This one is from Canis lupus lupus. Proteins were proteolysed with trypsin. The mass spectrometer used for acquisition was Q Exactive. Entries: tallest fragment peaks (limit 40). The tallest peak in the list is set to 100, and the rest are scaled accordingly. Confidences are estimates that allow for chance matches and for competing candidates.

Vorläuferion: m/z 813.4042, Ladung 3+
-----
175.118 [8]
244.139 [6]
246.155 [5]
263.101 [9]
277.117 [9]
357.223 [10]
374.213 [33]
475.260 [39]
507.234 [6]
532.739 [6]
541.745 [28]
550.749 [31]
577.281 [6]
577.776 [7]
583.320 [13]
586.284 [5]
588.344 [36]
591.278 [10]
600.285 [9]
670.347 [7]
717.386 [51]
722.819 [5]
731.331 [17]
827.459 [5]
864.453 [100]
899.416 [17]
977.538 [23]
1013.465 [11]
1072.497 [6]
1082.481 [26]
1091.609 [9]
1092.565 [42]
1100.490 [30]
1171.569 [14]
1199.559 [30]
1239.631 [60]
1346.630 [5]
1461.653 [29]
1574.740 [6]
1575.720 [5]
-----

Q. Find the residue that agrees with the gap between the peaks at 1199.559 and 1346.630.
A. The peaks are 147.071 apart, matching phenylalanine (F) with residue mass 147.068.

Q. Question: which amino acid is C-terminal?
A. Arginine [R].

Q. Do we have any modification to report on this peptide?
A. Nope.

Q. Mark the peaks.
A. 175.118 y(1) +R; 246.155 y(2) +A; 374.213 y(4) +GA; 475.260 y(5) +T; 588.344 y(6) +L; 717.386 y(7) +E; 864.453 y(8) +F; 977.538 y(9) +I; 1092.565 y(10) +D; 1239.631 y(11) +F; 244.139 b(2) +SR; 357.223 b(3) +L; 583.320 b(5) +PE; 670.347 b(6) +S; 899.416 b(9) +GGD; 1013.465 b(10) +N; 507.234 b(10)++; 1100.490 b(11) +S; 550.749 b(11)++; 1199.559 b(12) +V; 600.285 b(12)++; 1346.630 b(13) +F; 1461.653 b(14) +D; 731.331 b(14)++; 1574.740 b(15) +I; 1082.481 b(11)-H2O; 541.745 b(11)-H2O++; 591.278 b(12)-H2O++; 722.819 b(14)-NH3++; 1072.497 a(11); 1171.569 a(12); 263.101 internal FD; 277.117 internal FE

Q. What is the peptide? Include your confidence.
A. SRLPESGGDNSVFDIFELTGAAR (prob. 0.99)

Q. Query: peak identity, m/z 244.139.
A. The peak at m/z 244.139 is assigned to b(2), which represents the first 2 residues (SR), charge 1+.

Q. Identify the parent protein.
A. Thrombospondin-1 (THBS1, A0A8I3PPU8), residues 307 to 329; the same sequence is also encoded elsewhere (other genes: 1).